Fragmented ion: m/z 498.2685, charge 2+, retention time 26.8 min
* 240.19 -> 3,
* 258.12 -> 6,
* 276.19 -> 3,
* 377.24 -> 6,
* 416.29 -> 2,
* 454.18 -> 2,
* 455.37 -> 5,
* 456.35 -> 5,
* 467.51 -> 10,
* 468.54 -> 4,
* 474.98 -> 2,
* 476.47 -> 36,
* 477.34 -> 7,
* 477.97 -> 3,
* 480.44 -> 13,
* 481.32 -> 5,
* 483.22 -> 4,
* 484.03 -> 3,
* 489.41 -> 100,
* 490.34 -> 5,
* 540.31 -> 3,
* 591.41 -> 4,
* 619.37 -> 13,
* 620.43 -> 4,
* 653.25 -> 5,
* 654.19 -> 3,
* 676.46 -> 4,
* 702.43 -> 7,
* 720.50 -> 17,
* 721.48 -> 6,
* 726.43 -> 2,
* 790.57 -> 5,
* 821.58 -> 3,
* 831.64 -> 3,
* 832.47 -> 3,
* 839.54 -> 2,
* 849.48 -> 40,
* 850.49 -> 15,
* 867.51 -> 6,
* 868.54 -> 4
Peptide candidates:
1. RIWYTEK (0.99)
Modifications: none
Elemental formula: C47H70N12O12
Monoisotopic mass: 994.5236 Da
Explained intensity: 63%
Backbone bonds with an ion: 6 of 6
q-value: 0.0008
Measured neutral mass: 994.522 Da
Fragment annotation: 258.12 [y2-H2O], 276.19 [y2], 377.24 [y3], 456.35 [b3], 489.41 [precursor-H2O^2], 540.31 [y4], 591.41 [a4], 619.37 [b4], 620.43 [b4 M+1], 702.43 [b5-H2O], 720.50 [b5], 721.48 [b5 M+1], 726.43 [y5], 832.47 [b6-NH3], 839.54 [y6], 849.48 [b6], 850.49 [b6 M+1]

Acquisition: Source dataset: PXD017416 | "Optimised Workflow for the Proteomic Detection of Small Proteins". Derived from Bacillus subtilis subsp. subtilis str. 168. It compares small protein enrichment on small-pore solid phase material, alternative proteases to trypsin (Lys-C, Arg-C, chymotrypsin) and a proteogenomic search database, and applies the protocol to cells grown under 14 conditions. Sample details: strain: 168 trp+; material: cells; extract: Lys-C digest; method: LTQ Orbitrap Elite, CID. The peptides come from proteins digested with trypsin. Spectra were acquired by CID fragmentation. The fragment scans are low resolution (about ±0.5 m/z).